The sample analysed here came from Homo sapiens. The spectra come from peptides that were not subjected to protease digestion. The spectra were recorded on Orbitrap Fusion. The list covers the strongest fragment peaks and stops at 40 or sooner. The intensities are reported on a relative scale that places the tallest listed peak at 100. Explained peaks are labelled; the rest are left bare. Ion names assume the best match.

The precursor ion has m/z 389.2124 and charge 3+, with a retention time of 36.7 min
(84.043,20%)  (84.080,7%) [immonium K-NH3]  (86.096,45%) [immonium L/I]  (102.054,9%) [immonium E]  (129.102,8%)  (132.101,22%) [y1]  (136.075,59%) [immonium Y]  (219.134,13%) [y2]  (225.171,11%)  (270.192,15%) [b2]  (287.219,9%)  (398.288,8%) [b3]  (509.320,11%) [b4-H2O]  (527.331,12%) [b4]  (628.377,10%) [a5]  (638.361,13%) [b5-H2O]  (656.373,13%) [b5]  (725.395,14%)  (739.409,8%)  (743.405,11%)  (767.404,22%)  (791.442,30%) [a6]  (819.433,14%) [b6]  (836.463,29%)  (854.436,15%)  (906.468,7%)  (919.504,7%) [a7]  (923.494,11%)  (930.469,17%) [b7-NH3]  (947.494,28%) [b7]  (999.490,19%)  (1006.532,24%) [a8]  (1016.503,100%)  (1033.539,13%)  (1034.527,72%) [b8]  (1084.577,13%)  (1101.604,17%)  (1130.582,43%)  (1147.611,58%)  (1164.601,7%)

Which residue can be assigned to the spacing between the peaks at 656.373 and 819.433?
Measured gap 163.060 versus residue mass 163.063: a match to tyrosine (Y).

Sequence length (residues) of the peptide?
Residue count: 9.

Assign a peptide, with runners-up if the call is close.
RLKEEYQSL
Certainty: 0.99
Not ruled out: -

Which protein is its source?
Ubiquitin-fold modifier-conjugating enzyme 1 (UFC1, Q9Y3C8), residues 31 to 39.

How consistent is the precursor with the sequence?
That is an error of +1.3 ppm, since the calculated m/z is 389.2119.